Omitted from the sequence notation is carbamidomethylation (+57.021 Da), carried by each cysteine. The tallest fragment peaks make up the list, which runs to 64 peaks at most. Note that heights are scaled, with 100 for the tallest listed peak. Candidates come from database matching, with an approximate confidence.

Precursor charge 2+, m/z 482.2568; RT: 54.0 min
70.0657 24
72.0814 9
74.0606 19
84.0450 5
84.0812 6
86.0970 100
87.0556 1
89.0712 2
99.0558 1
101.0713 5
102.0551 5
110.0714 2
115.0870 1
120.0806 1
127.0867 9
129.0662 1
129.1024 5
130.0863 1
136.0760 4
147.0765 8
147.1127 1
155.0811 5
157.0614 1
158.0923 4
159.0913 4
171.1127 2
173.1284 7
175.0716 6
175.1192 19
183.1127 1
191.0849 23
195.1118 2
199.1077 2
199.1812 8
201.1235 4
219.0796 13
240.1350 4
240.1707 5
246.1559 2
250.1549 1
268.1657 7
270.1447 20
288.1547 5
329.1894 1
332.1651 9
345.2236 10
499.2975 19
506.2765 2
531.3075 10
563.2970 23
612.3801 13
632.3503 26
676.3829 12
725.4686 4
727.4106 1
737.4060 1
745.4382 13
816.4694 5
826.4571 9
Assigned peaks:
74.0606 → imm(T)
86.0970 → imm(L/I)
155.0811 → b2-CH4SO+
158.0923 → y1-NH3+
159.0913 → imm(W)
171.1127 → internal-GI
175.1192 → y1+
191.0849 → a2+
219.0796 → b2+
268.1657 → b3-CH4SO+
332.1651 → b3+
345.2236 → y3+
531.3075 → y4+
632.3503 → y5+
727.4106 → y6-H2O+
745.4382 → y6+
816.4694 → y7+
First choice: M(ox)ALTWGIR (confident, 99%)
Mods: oxidation on M1
Molecular formula: C43H70N12O11S
Monoisotopic mass: 962.5008 Da
Error: -1.8 ppm
Matched intensity: 52%
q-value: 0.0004
Observed mass: 962.499 Da
Stretches of unproven order: G6-I7
Further peaks fit a co-eluting peptide: SSLLGM(ox)LAR (2+), giving b2+ 175.0716, y2+ 246.1559, b3+ 288.1547, y4+ 506.2765, y5+ 563.2970, y6+ 676.3829

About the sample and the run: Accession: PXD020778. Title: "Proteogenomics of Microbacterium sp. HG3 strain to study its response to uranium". This sample is of Microbacterium sp. origin. Experimental condition: strain: HG3. The digestion used trypsin. The mass spectrometer used for acquisition was Q Exactive HF.